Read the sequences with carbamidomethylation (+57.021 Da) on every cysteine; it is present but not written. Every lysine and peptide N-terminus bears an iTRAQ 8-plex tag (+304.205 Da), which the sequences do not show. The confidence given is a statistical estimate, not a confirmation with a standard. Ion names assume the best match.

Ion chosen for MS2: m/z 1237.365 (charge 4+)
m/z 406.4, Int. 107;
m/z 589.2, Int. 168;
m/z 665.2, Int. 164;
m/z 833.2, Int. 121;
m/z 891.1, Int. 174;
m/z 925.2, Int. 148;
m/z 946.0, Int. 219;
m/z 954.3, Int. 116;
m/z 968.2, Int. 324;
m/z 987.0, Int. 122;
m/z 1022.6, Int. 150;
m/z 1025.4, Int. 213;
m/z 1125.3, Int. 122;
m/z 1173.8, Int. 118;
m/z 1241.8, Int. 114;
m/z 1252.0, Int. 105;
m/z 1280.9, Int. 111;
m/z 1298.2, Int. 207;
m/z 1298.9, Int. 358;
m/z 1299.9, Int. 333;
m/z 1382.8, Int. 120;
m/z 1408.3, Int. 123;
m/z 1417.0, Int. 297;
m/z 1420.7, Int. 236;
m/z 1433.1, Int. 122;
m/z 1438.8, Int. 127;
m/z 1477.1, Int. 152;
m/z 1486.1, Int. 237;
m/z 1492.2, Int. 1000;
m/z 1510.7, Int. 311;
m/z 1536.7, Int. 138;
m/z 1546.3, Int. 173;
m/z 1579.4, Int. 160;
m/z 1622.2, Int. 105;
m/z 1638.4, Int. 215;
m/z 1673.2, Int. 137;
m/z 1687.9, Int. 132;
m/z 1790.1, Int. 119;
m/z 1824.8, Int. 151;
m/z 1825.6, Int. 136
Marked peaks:
m/z 1241.8: b_20++
m/z 1280.9: y_12-H2O
m/z 1298.2: b_21++
m/z 1298.9: y_12
m/z 1299.9: y_12 13C
m/z 1510.7: y_38+++
m/z 1622.2: b_24++
m/z 1673.2: b_11
m/z 1824.8: b_27++
Assignment: LCYVALDFEQEM(ox)ATAASSSSLEKSYELPDGQVITIGNER
Confidence: low
Alternatives: none

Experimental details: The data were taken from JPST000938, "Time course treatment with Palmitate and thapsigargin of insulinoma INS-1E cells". The sample comes from Rattus rattus. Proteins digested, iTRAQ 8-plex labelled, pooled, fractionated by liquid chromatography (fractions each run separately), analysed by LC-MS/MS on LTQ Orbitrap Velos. Conditions of this sample: material: INS-1E insulinoma cells; strain: INS-1E. Protein digestion was performed with trypsin. Instrument used: LTQ Orbitrap Velos. Fragmentation used: CID. Low-resolution MS/MS; allow 0.5 m/z on fragment masses.